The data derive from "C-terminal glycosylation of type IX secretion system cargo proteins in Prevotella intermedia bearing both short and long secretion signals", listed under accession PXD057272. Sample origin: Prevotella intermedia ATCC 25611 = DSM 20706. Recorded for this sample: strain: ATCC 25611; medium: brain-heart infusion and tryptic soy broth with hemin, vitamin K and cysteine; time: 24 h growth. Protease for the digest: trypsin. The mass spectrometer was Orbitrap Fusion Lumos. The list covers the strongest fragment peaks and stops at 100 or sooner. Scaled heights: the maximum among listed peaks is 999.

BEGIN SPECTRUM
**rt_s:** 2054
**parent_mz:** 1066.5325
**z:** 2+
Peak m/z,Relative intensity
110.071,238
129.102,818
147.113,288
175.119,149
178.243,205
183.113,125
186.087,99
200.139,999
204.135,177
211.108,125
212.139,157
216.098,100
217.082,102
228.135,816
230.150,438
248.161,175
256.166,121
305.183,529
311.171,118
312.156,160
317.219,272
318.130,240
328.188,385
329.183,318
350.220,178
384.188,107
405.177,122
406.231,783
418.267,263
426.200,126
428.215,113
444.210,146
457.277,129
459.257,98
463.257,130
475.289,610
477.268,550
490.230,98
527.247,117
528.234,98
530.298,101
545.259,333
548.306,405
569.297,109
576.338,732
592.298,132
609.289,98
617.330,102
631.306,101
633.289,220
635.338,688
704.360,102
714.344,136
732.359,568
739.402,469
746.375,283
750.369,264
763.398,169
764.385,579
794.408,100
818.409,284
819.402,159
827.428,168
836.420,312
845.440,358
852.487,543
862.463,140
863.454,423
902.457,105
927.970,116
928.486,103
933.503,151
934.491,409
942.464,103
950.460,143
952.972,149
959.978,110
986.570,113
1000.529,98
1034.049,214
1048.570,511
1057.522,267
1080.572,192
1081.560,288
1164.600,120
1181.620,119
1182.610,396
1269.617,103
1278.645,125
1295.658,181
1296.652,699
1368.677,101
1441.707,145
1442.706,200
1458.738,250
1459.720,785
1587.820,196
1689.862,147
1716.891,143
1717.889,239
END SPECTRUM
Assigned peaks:
147.113 y1 +K
248.161 y2 +T
305.183 y3 +G
406.231 y4 +T
477.268 y5 +A
548.306 y6 +A
635.338 y7 +S
764.385 y8 +Q[Deamidated]
863.454 y9 +V
934.491 y10 +A
1081.560 y11 +F
1182.610 y12 +T
1296.652 y13 +N
1459.720 y14 +Y
1587.820 y15 +K
794.408 y15++
902.457 y17++ +DT
952.972 y18++ +T
228.135 b2 +NL
329.183 b3 +T
444.210 b4 +D
545.259 b5 +T
836.420 b7 +KY
950.460 b8 +N
1269.617 b11 +TFA
1368.677 b12 +V
129.102 y1-H2O
230.150 y2-H2O
459.257 y5-H2O
530.298 y6-H2O
617.330 y7-H2O
746.375 y8-H2O
845.440 y9-H2O
1164.600 y12-H2O
1278.645 y13-H2O
1441.707 y14-H2O
1442.706 y14-NH3
211.108 b2-NH3
311.171 b3-H2O
312.156 b3-NH3
426.200 b4-H2O
527.247 b5-H2O
528.234 b5-NH3
818.409 b7-H2O
819.402 b7-NH3
200.139 a2
1057.522 p-H2O++
216.098 int NT
217.082 int TD
318.130 int TDT
Peptide matches: {"NLTDTKYNTFAVQ[Deamidated]SAATGTK": 0.99}
Modifications: deamidation on Q13 | Elemental formula: C92H146N24O34 | Precursor error: +3.3 ppm | Backbone bonds with an ion: 18 of 19 | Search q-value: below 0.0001 | Measured neutral mass: 2131.050 Da